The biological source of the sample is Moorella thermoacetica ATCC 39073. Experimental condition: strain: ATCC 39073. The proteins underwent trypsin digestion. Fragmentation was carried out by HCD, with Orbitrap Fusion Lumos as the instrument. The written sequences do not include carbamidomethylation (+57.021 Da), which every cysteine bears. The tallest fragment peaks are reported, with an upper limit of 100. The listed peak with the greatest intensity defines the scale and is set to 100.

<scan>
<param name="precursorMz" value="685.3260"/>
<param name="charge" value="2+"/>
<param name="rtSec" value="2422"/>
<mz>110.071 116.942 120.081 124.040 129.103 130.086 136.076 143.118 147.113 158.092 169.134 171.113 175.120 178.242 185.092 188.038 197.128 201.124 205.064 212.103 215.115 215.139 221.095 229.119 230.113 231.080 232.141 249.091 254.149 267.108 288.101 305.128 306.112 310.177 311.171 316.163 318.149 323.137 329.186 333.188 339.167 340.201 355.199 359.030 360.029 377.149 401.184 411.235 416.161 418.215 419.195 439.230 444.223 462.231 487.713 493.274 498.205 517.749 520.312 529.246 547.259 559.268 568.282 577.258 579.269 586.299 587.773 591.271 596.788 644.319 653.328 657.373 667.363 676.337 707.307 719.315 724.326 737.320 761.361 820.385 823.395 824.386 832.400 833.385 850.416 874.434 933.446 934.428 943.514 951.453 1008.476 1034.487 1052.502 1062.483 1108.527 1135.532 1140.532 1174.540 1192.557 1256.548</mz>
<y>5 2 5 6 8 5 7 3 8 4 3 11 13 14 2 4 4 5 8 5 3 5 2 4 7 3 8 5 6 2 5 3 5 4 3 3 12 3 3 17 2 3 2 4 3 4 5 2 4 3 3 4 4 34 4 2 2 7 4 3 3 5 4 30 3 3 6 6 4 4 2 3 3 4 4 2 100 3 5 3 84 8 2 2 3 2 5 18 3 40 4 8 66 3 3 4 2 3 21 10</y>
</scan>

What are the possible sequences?
IGM[Oxidation]TQVFDETGR
Probability: 99%

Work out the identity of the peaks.
724.326 (y6+) | 823.395 (y7+) | 1052.502 (y9+) | 951.453 (y8+) | 462.231 (y4+) | 577.258 (y5+) | 1192.557 (y11-CH4SO+) | 934.428 (y8-NH3+) | 333.188 (y3+) | 175.120 (y1+) | 318.149 (b3+) | 171.113 (b2+) | 1256.548 (y11+) | 205.064 (int GM[Oxidation]) | 1034.487 (y9-H2O+) | 232.141 (y2+) | 230.113 (int TQ) | 517.749 (y9-H2O++) | 254.149 (b3-CH4SO+) | 591.271 (y10-H2O++) | 288.101 (int GM[Oxidation]T-H2O) | 306.112 (int GM[Oxidation]T) | 212.103 (int TQ-H2O) | 933.446 (y8-H2O+) | 401.184 (b4-H2O+) | 249.091 (int M[Oxidation]T) | 120.081 (immonium F) | 444.223 (y4-H2O+) | 1135.532 (y10-CH4SO+) | 707.307 (y6-NH3+) | 377.149 (int M[Oxidation]TQ) | 158.092 (y1-NH3+) | 547.259 (b5+) | 231.080 (int M[Oxidation]T-H2O) | 316.163 (y3-NH3+) | 529.246 (b5-H2O+) | 143.118 (a2+) | 215.115 (y2-NH3+) | 419.195 (b4+) | 653.328 (p-CH4SO++) | 355.199 (b4-CH4SO+) | 221.095 (int M[Oxidation]T-CO)

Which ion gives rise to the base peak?
m/z 724.326 is identified as y6+, representing the last 6 residues (FDETGR), charge 1+.

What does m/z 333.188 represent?
That's y3+ at m/z 333.188, in other words the last 3 residues (TGR), charge 1+.

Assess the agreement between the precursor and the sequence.
The theoretical m/z is 685.3245, which gives an error of +2.2 ppm.

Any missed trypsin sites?
No missed sites.